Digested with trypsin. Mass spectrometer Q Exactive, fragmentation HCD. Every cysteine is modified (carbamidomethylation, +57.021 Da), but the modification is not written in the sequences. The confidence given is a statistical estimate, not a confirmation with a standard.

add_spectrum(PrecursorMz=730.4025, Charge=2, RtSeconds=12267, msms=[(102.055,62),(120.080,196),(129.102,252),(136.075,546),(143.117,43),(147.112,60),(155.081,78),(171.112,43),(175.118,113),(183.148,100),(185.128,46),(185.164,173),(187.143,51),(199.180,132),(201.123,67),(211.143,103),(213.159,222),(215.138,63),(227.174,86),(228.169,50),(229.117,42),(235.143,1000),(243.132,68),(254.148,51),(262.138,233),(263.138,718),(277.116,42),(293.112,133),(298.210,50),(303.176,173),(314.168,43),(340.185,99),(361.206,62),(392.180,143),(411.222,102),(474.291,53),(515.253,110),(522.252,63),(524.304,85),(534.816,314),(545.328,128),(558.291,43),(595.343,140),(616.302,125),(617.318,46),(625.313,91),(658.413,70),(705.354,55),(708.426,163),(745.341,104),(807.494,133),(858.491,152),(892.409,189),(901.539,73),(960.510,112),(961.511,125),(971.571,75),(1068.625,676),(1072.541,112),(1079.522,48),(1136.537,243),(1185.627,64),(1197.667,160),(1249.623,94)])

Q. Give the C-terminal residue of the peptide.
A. Residue: aspartate (D).

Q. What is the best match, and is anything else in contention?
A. VYEPLEAIALVKD
Confidence: very strong

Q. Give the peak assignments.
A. 235.14 = a2+ | 263.14 = b2+ | 1068.63 = y10+ | 136.08 = immonium Y | 534.82 = y10++ | 262.14 = y2+ | 213.16 = internal LV | 185.16 = internal LV-CO | 1197.67 = y11+ | 858.49 = y8+ | 392.18 = b3+ | 595.34 = internal PLEAIA | 293.11 = internal YE | 545.33 = y5+ | 211.14 = internal PL | 411.22 = internal PLEA | 183.15 = internal PL-CO | 340.19 = internal EPL | 524.30 = internal PLEAI | 971.57 = y9+ | 658.41 = y6+ | 243.13 = internal LE | 215.14 = internal LE-CO | 102.06 = immonium E | 361.21 = y3+ | 474.29 = y4+ | 228.17 = internal VK | 298.21 = internal IAL | 185.13 = internal AI | 314.17 = internal LEA

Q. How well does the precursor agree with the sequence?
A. The error is -4.5 ppm relative to the theoretical m/z of 730.4058.

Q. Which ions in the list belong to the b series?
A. b2 and b3.

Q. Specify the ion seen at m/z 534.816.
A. m/z 534.816 is due to y10++, that is, the last 10 residues (PLEAIALVKD), charge 2+.

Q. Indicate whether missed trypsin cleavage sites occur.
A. The enzyme failed to cut after K12, giving a count of 1.